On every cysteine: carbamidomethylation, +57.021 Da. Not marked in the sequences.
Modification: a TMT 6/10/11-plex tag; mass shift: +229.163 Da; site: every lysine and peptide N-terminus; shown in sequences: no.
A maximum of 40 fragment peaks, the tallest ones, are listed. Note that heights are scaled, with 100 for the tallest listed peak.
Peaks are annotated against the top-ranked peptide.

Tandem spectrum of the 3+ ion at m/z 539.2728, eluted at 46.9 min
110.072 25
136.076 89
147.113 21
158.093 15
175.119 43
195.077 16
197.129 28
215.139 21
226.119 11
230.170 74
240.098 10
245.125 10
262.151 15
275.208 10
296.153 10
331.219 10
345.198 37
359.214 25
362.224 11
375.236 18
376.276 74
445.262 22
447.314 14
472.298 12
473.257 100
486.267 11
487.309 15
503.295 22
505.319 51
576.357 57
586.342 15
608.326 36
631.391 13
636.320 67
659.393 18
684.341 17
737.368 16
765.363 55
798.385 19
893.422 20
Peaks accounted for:
m/z 376.28: y1
m/z 505.32: y2
m/z 576.36: y3
m/z 345.20: b1
m/z 473.26: b2
m/z 636.32: b3
m/z 765.36: b4
m/z 893.42: b5
m/z 487.31: y2-H2O
m/z 659.39: y4-CH4SO
m/z 445.26: a2
m/z 608.33: a3
m/z 737.37: a4
m/z 136.08: Y immonium
m/z 230.17: whole tag
Peptide: DQYEQM[+15.9949]AEK
Match confidence: 99%
Chemical formula: C63[13C]8H112N14[15N]2O24S
Precursor mass error: +0.0 ppm
Matched intensity: 64%
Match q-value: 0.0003
Protein match: Keratin, type I cytoskeletal 16 (KRT16, P08779)
Protein positions: 291-299
Taxon: Homo sapiens
Precursor neutral mass: 1614.797 Da

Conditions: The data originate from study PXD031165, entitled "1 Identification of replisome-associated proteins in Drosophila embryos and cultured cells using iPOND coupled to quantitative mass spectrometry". The biological source of the sample is Drosophila melanogaster. Conditions of this sample: extract: iPOND streptavidin pull-down of EdU-labelled nascent chromatin; multiplexed conditions: EdU pulse and thymidine chase replicates. Peptides were generated by digestion with trypsin. Fragmentation = HCD.